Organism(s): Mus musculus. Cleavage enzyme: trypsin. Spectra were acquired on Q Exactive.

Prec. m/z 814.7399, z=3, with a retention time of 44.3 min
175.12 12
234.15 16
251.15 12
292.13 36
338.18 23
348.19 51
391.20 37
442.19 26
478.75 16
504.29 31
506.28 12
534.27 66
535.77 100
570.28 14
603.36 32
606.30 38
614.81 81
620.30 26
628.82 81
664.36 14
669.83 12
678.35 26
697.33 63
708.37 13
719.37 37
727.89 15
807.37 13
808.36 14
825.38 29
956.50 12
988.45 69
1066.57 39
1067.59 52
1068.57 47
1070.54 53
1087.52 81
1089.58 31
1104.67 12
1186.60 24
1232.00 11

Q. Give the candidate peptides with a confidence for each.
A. {"GPVHLVHSENWVVYQYWNSK": "99%"}

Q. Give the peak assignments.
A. 234.15 y2+; 251.15 internal HL; 292.13 internal YQ; 348.19 y3+; 391.20 b4+; 478.75 b9++; 504.29 b5+; 534.27 y4+; 535.77 b10++; 603.36 b6+; 620.30 b11-NH3++; 628.82 b11++; 669.83 b12-NH3++; 678.35 b12++; 697.33 y5+; 719.37 b13-NH3++; 727.89 b13++; 807.37 y6-H2O+; 808.36 y6-NH3+; 825.38 y6+; 956.50 b9+; 988.45 y7+; 1070.54 b10+; 1087.52 y8+; 1186.60 y9+

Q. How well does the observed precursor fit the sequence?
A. By calculation the m/z is 814.7378, which means an error of +2.5 ppm.

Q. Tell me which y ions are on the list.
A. y2, y3, y4, y5, y6, y7, y8 and y9.